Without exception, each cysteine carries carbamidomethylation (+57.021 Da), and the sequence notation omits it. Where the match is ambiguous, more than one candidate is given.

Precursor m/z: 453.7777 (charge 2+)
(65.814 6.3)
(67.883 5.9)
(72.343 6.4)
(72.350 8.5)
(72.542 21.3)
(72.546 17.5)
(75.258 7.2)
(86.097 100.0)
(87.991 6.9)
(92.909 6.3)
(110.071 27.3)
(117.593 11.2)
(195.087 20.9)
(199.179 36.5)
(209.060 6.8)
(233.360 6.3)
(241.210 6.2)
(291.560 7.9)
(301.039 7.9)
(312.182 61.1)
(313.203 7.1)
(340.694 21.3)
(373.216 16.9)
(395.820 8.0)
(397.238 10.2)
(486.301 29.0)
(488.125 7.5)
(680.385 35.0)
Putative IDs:
* ILGHLTPR | high, 99%
Calculated mass: 905.5447 Da
Precursor mass error: -4.2 ppm
Intensity explained: 70%
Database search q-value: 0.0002
Species: Nitrospira moscoviensis
Neutral mass: 905.541 Da
What each peak is: imm L/I (86.097), y5^2 (312.182), a2 (199.179), y6 (680.385), y4 (486.301), imm H (110.071), y6^2 (340.694), internal GH (195.087), y3 (373.216), y7^2 (397.238)

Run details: In terms of species, the sample is from Nitrospira moscoviensis. Peptides were produced with trypsin as the protease. MS instrument: Q Exactive.